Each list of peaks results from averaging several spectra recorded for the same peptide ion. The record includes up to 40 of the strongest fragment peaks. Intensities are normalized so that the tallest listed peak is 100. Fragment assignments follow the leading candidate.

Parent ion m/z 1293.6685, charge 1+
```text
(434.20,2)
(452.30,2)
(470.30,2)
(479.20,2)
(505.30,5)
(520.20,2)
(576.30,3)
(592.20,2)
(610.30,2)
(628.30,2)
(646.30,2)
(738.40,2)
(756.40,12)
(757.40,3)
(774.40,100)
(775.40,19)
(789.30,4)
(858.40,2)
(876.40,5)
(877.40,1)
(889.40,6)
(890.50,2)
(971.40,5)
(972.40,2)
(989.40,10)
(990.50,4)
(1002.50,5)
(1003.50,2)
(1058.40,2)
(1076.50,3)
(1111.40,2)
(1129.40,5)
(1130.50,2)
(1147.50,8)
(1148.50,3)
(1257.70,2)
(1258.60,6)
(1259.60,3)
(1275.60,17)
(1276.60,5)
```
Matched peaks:
576.30,y6
774.40,y8
889.40,y9
1002.50,y10
789.30,b7
876.40,b8
989.40,b9
1076.50,b10
1147.50,b11
756.40,y8-H2O
971.40,b9-H2O
1275.60,precursor-H2O
757.40,y8-H2O 13C
775.40,y8 13C
877.40,b8 13C
890.50,y9 13C
990.50,b9 13C
1003.50,y10 13C
1148.50,b11 13C
Match: YQLDPTASISAK
Probability correct: 0.99
PTMs: none
Calculated monoisotopic mass: 1292.6612 Da
Protein match: Non-selective voltage-gated ion channel VDAC2 (Vdac2, P81155)
Location: 237-248
Taxon: Rattus norvegicus
Residues whose order the peaks leave open: Y1-Q2, P5-T6

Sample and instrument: Biological source: Rattus norvegicus. Fragmentation was done with CID. The fragment scans are low resolution (about ±0.5 m/z).